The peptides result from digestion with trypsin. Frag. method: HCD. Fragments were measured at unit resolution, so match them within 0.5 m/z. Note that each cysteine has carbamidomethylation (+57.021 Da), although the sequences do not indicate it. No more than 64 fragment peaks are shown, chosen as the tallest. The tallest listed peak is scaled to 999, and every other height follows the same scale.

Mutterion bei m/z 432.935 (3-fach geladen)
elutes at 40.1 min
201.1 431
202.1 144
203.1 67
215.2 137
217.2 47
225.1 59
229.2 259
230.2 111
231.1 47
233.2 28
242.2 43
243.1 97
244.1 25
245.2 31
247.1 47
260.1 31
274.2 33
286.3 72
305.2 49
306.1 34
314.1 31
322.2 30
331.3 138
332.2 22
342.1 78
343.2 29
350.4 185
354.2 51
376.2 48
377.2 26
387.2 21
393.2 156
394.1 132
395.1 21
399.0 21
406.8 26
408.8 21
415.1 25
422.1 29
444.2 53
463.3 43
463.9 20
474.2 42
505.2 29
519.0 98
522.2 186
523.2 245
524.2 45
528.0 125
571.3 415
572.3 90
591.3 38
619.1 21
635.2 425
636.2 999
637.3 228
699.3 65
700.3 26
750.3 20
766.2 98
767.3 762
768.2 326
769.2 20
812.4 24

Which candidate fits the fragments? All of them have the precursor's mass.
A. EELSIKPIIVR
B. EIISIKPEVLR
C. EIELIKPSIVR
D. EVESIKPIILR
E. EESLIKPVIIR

Option C.

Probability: 99%
Peak annotations:
215.2 → a2+
243.1 → b2+
274.2 → y2+
286.3 → y5++
350.4 → y6++
354.2 → b3-H2O+
387.2 → y3+
406.8 → y7++
474.2 → y4+
519.0 → y9-H2O++
528.0 → y9++
571.3 → y5+
572.3 → y5+ 13C
699.3 → y6+
700.3 → y6+ 13C
812.4 → y7+